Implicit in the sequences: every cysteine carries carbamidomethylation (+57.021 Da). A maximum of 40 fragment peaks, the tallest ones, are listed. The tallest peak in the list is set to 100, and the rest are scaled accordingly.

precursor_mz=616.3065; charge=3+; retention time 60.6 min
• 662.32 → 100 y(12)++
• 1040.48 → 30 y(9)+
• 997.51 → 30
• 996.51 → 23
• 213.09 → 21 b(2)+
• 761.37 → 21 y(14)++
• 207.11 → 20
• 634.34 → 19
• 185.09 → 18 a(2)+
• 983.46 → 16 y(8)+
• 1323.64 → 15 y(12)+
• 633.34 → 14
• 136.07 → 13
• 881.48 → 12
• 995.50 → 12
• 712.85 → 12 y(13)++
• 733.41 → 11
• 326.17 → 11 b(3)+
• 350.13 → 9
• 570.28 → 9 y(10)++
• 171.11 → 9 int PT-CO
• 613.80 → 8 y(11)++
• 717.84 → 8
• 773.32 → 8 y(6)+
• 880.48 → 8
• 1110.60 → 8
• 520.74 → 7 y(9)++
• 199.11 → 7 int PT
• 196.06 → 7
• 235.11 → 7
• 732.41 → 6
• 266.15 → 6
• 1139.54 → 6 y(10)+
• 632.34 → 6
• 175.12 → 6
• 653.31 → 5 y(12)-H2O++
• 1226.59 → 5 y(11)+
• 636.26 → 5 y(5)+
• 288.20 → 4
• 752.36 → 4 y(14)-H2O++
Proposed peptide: DPIPTPSVGPLHEECAK
Estimated probability: 99%
Modifications: only the fixed ones | Elemental formula: C80H127N21O27S | Calculated monoisotopic mass: 1845.8931 Da | Precursor error: +2.5 ppm | Intensity explained: 58% | Cleavages seen: 10 of 16 | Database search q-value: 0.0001 | Order not shown by the fragments: D1-P2, P10-L11, E13-K17

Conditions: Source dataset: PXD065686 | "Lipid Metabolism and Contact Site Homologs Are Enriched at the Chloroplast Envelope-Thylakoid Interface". The sample was sourced from Lathyrus oleraceus. Sample conditions: material: chloroplast membrane fraction; extract: sucrose gradient membrane fraction, in-gel tryptic digest. Proteins were cut into peptides with trypsin. Measurements were performed with Orbitrap Eclipse as the instrument.